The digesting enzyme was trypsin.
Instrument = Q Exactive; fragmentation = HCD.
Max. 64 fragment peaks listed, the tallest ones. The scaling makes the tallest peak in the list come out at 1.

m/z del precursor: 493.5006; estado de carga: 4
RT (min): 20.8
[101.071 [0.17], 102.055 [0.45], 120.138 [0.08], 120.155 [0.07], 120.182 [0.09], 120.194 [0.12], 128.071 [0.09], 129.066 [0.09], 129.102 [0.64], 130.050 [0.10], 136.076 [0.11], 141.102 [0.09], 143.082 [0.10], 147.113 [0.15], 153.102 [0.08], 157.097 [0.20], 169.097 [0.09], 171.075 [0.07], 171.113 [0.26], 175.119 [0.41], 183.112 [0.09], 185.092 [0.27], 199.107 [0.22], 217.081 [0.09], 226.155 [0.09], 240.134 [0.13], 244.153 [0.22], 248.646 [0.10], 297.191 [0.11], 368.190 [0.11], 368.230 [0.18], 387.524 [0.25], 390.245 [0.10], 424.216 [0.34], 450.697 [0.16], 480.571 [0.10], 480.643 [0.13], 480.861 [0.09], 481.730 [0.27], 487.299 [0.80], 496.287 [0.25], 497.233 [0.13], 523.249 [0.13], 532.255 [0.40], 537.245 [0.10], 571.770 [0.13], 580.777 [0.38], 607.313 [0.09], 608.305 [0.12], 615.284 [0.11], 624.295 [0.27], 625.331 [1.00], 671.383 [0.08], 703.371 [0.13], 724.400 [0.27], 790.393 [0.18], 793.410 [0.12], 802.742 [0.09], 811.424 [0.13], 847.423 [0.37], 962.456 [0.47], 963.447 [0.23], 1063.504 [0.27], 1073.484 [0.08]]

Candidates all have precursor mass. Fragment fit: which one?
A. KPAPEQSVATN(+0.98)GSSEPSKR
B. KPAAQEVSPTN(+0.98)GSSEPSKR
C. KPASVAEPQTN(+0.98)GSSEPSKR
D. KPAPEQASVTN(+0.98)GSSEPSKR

B

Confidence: firm, 99%
Fragment assignments:
101.071 → Imm-Q
102.055 → Imm-E
141.102 → PA-CO internal
143.082 → AA internal
157.097 → SP-CO internal
169.097 → PA internal
171.113 → PT-CO internal
175.119 → y1+
185.092 → SP internal
199.107 → PT internal
217.081 → TN(+0.98) internal
226.155 → b2+
240.134 → b5-NH3++
244.153 → y4++
248.646 → b5++
297.191 → b3+
368.190 → PAAQ internal
368.230 → b4+
387.524 → y11+++
390.245 → y3+
424.216 → y8++
481.730 → y9++
487.299 → y4+
496.287 → b5+
497.233 → PAAQE internal
523.249 → y10-H2O++
532.255 → y10++
571.770 → y11-H2O++
580.777 → y11++
607.313 → b6-H2O+
608.305 → b6-NH3+
615.284 → y12-H2O++
624.295 → y12++
625.331 → b6+
703.371 → y6+
724.400 → b7+
790.393 → y7+
793.410 → b8-H2O+
811.424 → b8+
847.423 → y8+
962.456 → y9+
1063.504 → y10+